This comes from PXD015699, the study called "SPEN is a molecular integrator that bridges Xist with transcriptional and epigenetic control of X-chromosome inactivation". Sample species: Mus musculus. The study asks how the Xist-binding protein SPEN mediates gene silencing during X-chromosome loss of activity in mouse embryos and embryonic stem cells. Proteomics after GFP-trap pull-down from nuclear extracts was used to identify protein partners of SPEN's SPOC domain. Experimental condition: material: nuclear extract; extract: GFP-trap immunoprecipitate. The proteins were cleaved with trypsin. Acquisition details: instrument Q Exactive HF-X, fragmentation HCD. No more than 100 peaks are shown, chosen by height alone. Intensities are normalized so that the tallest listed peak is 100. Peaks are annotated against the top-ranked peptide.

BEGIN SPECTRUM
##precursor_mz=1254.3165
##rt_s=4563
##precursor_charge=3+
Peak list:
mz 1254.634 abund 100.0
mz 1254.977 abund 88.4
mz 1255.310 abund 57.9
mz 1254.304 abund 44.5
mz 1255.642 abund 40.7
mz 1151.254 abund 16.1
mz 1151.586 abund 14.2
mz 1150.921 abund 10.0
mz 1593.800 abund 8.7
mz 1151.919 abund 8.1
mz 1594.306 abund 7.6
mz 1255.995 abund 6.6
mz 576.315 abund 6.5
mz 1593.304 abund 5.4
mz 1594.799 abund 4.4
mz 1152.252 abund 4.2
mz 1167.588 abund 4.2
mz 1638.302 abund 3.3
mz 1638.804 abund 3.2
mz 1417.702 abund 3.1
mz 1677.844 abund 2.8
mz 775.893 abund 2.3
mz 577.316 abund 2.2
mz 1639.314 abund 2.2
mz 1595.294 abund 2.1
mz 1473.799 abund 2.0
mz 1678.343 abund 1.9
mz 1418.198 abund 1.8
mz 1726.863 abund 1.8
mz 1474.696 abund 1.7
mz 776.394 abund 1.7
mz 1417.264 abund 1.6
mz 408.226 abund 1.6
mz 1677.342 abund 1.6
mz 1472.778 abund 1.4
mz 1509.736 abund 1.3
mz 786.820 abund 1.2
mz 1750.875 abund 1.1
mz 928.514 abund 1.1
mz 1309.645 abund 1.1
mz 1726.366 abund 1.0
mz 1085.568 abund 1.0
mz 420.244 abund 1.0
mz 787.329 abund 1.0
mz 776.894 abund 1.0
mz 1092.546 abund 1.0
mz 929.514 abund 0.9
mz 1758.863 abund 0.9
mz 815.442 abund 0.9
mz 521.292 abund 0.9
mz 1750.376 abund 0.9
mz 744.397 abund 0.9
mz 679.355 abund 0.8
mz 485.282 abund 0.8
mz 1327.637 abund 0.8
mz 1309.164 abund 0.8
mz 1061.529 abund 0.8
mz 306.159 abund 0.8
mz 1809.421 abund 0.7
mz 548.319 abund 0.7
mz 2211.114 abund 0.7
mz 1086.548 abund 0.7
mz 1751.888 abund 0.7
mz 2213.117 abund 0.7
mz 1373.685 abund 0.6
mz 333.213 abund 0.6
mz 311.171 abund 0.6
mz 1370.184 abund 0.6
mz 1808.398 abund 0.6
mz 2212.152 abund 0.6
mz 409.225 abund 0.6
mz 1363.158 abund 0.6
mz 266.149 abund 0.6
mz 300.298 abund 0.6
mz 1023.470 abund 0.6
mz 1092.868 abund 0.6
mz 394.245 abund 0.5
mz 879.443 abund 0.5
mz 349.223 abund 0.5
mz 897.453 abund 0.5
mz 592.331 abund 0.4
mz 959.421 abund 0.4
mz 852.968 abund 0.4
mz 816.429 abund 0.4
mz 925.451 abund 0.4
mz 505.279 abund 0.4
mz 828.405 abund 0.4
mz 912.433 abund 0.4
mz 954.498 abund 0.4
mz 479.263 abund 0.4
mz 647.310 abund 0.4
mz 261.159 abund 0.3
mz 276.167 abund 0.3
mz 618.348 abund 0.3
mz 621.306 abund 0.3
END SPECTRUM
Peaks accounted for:
ion	m/z
PPA internal	266.149
b3	311.171
y3	333.213
AKPP internal	394.245
b4	408.226
b4 iso1	409.225
y4	420.244
b5	505.279
y5	521.292
a6	548.319
b6	576.315
b6 iso1	577.316
y6	592.331
y7	679.355
b8	744.397
y16²⁺	775.893
y16²⁺ iso1	776.394
y16²⁺ iso2	776.894
b9	815.442
y9	879.443
y19²⁺	912.433
b10	928.514
b10 iso1	929.514
y37³⁺	1150.921
y37³⁺ iso1	1151.254
y37³⁺ iso2	1151.586
y37³⁺ iso3	1151.919
y28²⁺	1309.164
y29²⁺	1373.685
b16	1472.778
y34²⁺	1593.304
y34²⁺ iso1	1593.800
y34²⁺ iso2	1594.306
y34²⁺ iso3	1594.799
y36²⁺	1677.342
y36²⁺ iso1	1677.844
y36²⁺ iso2	1678.343
Plausible peptides:
* (-17.03)-QAKPPAPAAISESVAAPAALLSADRGLNSGSEASATSSVK (90%)
Modifications: cyclisation to pyroglutamate on the N-terminus
Formula: C160H266N46O58
Calculated mass: 3759.9279 Da
Intensity explained: 22%
Cleavages seen: 18 of 39
Source protein: Anillin (Anln, Q8K298)
Measured neutral mass: 3759.928 Da
Order not shown by the fragments: Q1-K3, P7-A8, S13-A16, P17-L21, S22-D24, R25-S31, E32-A33, S38-K40